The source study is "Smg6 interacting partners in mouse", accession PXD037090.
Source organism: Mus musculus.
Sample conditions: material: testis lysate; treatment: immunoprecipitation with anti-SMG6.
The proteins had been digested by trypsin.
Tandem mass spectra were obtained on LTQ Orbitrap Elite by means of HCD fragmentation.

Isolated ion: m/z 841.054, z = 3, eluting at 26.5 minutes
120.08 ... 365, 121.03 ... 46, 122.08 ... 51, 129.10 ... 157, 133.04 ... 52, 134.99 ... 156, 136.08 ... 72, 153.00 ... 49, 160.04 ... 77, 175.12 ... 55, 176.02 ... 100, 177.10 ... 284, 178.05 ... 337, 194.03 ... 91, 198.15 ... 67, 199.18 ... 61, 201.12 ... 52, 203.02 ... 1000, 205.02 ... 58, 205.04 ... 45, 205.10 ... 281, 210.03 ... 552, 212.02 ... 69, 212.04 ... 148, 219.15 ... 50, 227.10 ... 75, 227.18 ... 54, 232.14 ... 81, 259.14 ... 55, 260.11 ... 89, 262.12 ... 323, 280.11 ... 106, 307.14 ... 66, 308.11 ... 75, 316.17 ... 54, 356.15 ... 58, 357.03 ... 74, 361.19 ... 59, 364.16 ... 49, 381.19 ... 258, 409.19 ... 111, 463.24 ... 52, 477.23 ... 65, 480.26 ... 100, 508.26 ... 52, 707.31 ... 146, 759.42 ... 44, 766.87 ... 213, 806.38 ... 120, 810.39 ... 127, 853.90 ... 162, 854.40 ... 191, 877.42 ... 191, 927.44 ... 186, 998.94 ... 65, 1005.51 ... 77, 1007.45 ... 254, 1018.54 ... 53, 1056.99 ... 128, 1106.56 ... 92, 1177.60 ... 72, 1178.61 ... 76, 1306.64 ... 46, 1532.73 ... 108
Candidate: GFGFVC[Carbamidomethyl]FSSPEEATKAVTEMNGR - almost certain
PTMs: carbamidomethylation on C6
Molecular formula: C109H165N29O36S2
Calculated monoisotopic mass: 2520.1413 Da
Backbone bonds with an ion: 18 of 22
Measured neutral mass: 2520.140 Da
Fragment assignments: F immonium = 120.08, C(cam) immonium = 133.04, y_1 = 175.12, a_2 = 177.10, int VT = 201.12, b_2 = 205.10, int PE = 227.10, y_2 = 232.14, int VC[Carbamidomethyl] = 260.11, b_3 = 262.12, int C[Carbamidomethyl]F-28 = 280.11, int C[Carbamidomethyl]F = 308.11, int PEE = 356.15, a_4 = 381.19, b_4 = 409.19, y_4 = 477.23, a_5 = 480.26, b_5 = 508.26, y_6 = 707.31, y_14^2+ = 766.87, y_7 = 806.38, y_15^2+ = 810.39, y_16^2+ = 853.90, y_16^2+ isotope = 854.40, y_8 = 877.42, y_17^2+ = 927.44, y_18-17^2+ = 998.94, y_9 = 1005.51, y_18^2+ = 1007.45, y_19^2+ = 1056.99, y_10 = 1106.56, y_11 = 1177.60, y_11 isotope = 1178.61, y_12 = 1306.64, y_14 = 1532.73